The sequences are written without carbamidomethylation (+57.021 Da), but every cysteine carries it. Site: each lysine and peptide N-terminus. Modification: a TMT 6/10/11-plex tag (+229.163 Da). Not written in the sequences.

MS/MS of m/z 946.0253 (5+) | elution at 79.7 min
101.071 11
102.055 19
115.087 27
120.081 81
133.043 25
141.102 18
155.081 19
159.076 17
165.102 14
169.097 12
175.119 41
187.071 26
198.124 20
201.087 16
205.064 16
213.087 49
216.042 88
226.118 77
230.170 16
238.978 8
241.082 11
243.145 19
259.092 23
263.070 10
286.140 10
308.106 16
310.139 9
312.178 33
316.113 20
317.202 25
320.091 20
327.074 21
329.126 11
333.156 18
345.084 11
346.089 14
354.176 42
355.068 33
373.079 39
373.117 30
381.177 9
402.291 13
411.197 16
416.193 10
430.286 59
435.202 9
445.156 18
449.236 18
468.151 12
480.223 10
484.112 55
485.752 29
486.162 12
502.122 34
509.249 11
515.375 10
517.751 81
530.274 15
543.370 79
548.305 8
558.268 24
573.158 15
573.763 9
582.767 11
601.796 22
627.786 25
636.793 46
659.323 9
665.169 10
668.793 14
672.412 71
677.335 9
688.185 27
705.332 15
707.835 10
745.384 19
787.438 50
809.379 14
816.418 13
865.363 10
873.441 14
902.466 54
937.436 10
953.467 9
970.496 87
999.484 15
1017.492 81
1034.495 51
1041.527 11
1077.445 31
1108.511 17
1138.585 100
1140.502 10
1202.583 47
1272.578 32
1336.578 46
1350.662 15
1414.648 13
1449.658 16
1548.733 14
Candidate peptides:
1) SLLEDDDM[Oxidation]GDLVDAEEY[Phospho]LVPQQGFFCPDPAPGAGGM[Oxidation]VHHR	0.90
Theoretical neutral mass: 4725.0702 Da | Precursor mass error: +4.2 ppm | Bonds covered: 19 of 39 | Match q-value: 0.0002 | From protein: Receptor tyrosine-protein kinase erbB-2 (ERBB2, P04626) | Position in protein: 1007-1046 | Protein's organism: Homo sapiens | Residues the ladder does not order: M8-D10, D13-C26, P27-D28, P29-A30, G32-A33, G34-M36
Labelled peaks: 1138.585 (y12-CH4SO), 216.042 (immonium Y(ph)), 970.496 (y10-CH4SO), 517.751 (y10^2), 1017.492 (b7), 120.081 (immonium F), 543.370 (b3), 226.118 (int. APG), 672.412 (b4), 430.286 (b2), 484.112 (int. EEY[Phospho]-H2O), 902.466 (b6), 1034.495 (y10), 787.438 (b5), 1202.583 (y12), 1336.578 (b10), 354.176 (int. PQQ), 175.119 (y1), 502.122 (int. EEY[Phospho]), 312.178 (y2), 1272.578 (b10-CH4SO), 373.117 (int. CPD), 485.752 (y10-CH4SO^2), 317.202 (b1), 133.043 (immonium C(cam)), 558.268 (int. PQQGF), 601.796 (y12^2), 320.091 (int. DM[Oxidation]G), 316.113 (int. DAE), 745.384 (y7-CH4SO), 102.055 (immonium E), 333.156 (int. QGF), 445.156 (int. DAEE), 449.236 (y3), 230.170 (whole tag), 1449.658 (b11), 411.197 (int. PQQG), 1350.662 (y14-CH4SO), 705.332 (int. PQQGFF), 999.484 (b7-H2O), 573.158 (int. AEEY[Phospho]), 873.441 (y9-CH4SO), 346.089 (int. DDD), 809.379 (y7), 1548.733 (b12), 402.291 (a2), 816.418 (y8-CH4SO), 468.151 (int. EY[Phospho]L-H2O), 486.162 (int. EY[Phospho]L), 1041.527 (y11-CH4SO), 101.071 (immonium Q), 480.223 (int. QGFF), 707.835 (y14^2), 515.375 (a3), 286.140 (int. GDL), 937.436 (y9), 310.139 (int. PDP), 381.177 (int. PDPA), 548.305 (y4)

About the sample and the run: The specimen is from Homo sapiens. Sample details: material: epithelial cells; health: HER2-positive breast cancer; extract: phosphotyrosine immunoprecipitation and IMAC phosphopeptide enrichment. Proteins were digested with trypsin. The mass spectrometer used was Q Exactive, with HCD as the fragmentation method.